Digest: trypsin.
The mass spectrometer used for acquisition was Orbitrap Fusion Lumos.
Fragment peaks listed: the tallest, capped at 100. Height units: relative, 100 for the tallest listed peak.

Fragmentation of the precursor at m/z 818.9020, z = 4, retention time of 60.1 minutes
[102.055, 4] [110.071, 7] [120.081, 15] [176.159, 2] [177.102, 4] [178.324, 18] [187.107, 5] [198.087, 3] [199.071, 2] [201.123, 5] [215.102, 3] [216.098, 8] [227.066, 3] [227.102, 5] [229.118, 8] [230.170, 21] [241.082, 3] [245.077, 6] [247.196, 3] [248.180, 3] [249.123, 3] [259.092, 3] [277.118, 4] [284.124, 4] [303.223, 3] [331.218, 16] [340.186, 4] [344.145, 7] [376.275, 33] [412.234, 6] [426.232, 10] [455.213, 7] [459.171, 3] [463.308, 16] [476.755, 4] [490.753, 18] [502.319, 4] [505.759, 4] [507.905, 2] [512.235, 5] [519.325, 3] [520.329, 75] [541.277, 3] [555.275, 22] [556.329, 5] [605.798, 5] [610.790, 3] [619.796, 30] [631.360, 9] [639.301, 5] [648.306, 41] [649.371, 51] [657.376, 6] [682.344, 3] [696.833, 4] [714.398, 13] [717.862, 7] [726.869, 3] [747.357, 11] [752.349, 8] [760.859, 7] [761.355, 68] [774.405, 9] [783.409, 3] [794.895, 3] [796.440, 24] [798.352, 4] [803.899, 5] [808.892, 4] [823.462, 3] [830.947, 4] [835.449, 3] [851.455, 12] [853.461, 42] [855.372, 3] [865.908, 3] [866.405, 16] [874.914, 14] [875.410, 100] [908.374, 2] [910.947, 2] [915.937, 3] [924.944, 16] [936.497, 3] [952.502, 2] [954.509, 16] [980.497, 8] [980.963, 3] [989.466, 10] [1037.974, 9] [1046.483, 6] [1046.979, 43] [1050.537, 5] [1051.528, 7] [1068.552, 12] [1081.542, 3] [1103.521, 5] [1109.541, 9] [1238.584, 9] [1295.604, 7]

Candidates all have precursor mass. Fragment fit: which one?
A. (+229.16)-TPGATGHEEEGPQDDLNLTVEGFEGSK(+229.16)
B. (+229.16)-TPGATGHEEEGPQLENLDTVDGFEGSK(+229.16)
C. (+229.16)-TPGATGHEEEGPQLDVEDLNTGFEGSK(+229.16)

The answer is C. Matched b and y ions: 23 for A, 23 for B and 26 for C.

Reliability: almost certain, 99%
Assigned peaks: y3 (520.329); y4 (649.371); y6 (853.461); b11²⁺ (648.306); y1 (376.275); b10²⁺ (619.796); y5 (796.440); b9²⁺ (555.275); intact tag (230.170); b8²⁺ (490.753); b15-NH3²⁺ (866.405); y2 (463.308); b1 (331.218); y7 (954.509); imm. F (120.081); b15²⁺ (874.914); b6 (714.398); b7 (851.455); y8 (1068.552); b7²⁺ (426.232); b9 (1109.541); b18-NH3²⁺ (1037.974); y4-H2O (631.360); b10 (1238.584); b13-NH3²⁺ (752.349); b8 (980.497); int NT (216.098); int LD (229.118); int DVE (344.145); imm. H (110.071); y8-NH3 (1051.528); b13²⁺ (760.859); b11 (1295.604); b18²⁺ (1046.483); b5 (657.376); int ED (245.077); int LD-CO (201.123); b11-H2O²⁺ (639.301); y8-H2O (1050.537); b4 (556.329); int DV-CO (187.107); b12²⁺ (696.833); imm. E (102.055); int EGP (284.124); y3-H2O (502.319); b14-NH3²⁺ (808.892); int FE (277.118); a1 (303.223); y6-H2O (835.449); int DVED (459.171); b10-H2O²⁺ (610.790); y7-H2O (936.497); int NT-H2O (198.087); int PQLDVE (682.344); int ED-H2O (227.066); b16-NH3²⁺ (915.937); int DV (215.102); int EE (259.092); a7 (823.462); a9 (1081.542); b15-H2O²⁺ (865.908); int EE-H2O (241.082); int FE-CO (249.123); a8 (952.502)